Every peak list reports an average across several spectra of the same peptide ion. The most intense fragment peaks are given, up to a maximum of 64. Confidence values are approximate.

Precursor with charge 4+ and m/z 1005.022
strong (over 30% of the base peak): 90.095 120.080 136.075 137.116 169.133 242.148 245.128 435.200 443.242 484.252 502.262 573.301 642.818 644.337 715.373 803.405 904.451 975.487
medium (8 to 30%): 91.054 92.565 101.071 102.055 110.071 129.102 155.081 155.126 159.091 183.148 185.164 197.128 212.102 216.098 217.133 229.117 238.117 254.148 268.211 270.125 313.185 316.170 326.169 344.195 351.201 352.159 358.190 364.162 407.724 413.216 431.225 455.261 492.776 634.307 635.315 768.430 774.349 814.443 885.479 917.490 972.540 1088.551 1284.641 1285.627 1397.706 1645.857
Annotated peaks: immonium Q at 101.071 | immonium F at 120.080 | y(1)-H2O at 129.102 | immonium Y at 136.075 | internal PGG at 212.102 | internal GSA at 216.098 | internal IAG at 242.148 | y(3) at 364.162 | internal YIPG at 431.225 | y(4) at 435.200 | y(6) at 635.315 | y(14)-H2O^2+ at 715.373 | y(8) at 803.405 | y(9) at 904.451 | y(10) at 975.487
Putative IDs:
- C(pyrocam)QQVTRPVASVGLYIPGGSAPLFSTVLM(ox)LATPASIAGC(cam)K - 60%

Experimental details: The sample was taken from Escherichia coli. Fragmentation type: HCD.